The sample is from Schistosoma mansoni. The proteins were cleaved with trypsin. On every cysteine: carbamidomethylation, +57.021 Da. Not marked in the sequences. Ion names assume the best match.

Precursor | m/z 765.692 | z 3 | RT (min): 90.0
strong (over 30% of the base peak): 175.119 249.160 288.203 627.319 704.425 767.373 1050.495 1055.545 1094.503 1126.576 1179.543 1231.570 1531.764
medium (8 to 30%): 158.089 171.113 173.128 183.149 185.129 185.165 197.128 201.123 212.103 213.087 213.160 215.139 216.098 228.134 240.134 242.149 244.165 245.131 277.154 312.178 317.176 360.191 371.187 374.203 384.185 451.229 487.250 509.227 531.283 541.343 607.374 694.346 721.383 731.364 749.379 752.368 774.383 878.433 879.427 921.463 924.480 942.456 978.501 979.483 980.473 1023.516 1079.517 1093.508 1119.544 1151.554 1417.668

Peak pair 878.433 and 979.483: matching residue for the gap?
Observed 101.050, residue mass 101.048, matched to threonine (T).

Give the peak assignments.
175.119 [y1] | 288.203 [y2] | 487.250 [y4-17] | 627.319 [b6] | 731.364 [y7-18] | 749.379 [y7] | 774.383 [b7] | 878.433 [y8] | 921.463 [b8] | 979.483 [y9] | 1050.495 [b9] | 1151.554 [a10] | 1179.543 [b10] | 1417.668 [b12]

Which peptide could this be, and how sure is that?
RGQVADFFEEHTESGTTDIR
How sure: 99%
Runners-up: nothing close

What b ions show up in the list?
b6, b7, b8, b9, b10 and b12.